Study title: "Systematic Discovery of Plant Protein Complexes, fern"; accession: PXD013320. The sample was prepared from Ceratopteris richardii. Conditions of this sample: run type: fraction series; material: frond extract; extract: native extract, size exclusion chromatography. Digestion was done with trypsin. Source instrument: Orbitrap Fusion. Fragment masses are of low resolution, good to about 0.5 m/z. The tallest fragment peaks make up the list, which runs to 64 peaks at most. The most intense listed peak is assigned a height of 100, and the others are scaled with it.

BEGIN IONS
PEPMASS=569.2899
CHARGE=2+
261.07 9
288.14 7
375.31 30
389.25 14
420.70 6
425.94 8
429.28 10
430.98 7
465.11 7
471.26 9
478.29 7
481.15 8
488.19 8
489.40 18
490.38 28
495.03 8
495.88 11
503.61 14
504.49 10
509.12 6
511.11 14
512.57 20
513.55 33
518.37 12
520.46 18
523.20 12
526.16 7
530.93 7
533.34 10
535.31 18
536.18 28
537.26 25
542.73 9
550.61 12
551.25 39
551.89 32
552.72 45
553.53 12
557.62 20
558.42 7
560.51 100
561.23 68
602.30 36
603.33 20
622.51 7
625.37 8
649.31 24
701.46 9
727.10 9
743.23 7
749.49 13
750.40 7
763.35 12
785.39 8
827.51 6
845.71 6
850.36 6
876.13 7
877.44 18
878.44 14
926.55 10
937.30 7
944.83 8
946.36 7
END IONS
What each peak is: {"b2": 261.07, "y2": 288.14, "y3": 375.31, "b3": 389.25, "y4-H2O": 471.26, "y4": 489.40, "b4-H2O": 518.37, "b4": 536.18, "prec-H2O++": 560.51, "prec-NH3++": 561.23, "y5": 602.30, "b5": 649.31, "y6": 749.49, "y6 M+1": 750.40, "b6": 763.35, "b7": 850.36, "y7": 877.44, "b8-NH3": 946.36}
Possible peptides: {"[Acetyl]-AM[Oxidation]QFLNSLR": "99%"}
Mods: acetylation on the N-terminus and oxidation on M2
Elemental formula: C49H80N14O15S
Precursor error: +0.4 ppm
Matched intensity: 41%
Bonds covered: 6 of 8
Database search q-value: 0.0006
Organism: Ceratopteris richardii